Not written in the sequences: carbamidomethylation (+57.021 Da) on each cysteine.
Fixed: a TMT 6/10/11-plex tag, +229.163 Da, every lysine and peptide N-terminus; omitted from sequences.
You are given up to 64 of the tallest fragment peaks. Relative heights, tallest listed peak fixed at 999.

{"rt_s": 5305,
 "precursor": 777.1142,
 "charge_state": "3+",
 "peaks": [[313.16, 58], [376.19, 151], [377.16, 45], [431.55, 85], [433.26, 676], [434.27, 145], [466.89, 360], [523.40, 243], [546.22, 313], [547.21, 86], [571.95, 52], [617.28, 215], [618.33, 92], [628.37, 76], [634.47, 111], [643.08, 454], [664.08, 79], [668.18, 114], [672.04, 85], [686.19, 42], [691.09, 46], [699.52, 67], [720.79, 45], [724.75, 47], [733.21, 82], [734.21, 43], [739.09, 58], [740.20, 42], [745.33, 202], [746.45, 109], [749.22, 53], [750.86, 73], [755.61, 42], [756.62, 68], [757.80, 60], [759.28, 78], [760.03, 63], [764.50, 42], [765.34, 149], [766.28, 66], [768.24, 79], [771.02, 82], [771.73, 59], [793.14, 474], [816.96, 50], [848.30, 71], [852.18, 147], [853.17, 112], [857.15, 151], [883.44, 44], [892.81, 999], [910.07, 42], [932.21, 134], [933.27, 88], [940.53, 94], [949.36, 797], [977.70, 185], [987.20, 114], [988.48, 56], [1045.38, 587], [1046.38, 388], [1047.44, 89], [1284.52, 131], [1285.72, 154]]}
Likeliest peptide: DFQLQALPLSGNAQALGK (prob. 0.99)
Modified residues: only the fixed ones
Molecular formula: C99[13C]8H175N25[15N]2O30
Monoisotopic mass: 2328.3207 Da
Matched intensity: 76%
Bond coverage: 10 of 17
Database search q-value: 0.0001
Protein match: Diacylglycerol kinase theta (Dgkq, Q6P5E8)
Location: 340-357
What each peak is: {"y(1)+": 376.19, "y(1)+ isotope": 377.16, "y(2)+": 433.26, "y(2)+ isotope": 434.27, "b(6)++": 466.89, "b(7)++": 523.40, "y(3)+": 546.22, "y(3)+ isotope": 547.21, "y(4)+": 617.28, "y(4)+ isotope": 618.33, "b(9)++": 628.37, "y(11)++": 643.08, "b(10)++": 672.04, "y(12)++": 699.52, "b(4)+": 733.21, "b(4)+ isotope": 734.21, "y(5)+": 745.33, "y(5)+ isotope": 746.45, "precursor-H2O+++": 771.02, "b(13)++": 793.14, "b(14)++": 857.15, "b(15)-H2O++": 883.44, "b(15)++": 892.81, "b(6)+": 932.21, "b(6)+ isotope": 933.27, "b(16)++": 949.36, "b(17)++": 977.70, "y(8)+": 987.20, "b(7)+": 1045.38, "b(7)+ isotope": 1046.38, "y(11)+": 1284.52}

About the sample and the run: The sample was sourced from Mus musculus. The proteins underwent trypsin digestion. Which fragmentation method? CID. Fragments were measured at unit resolution, so match them within 0.5 m/z.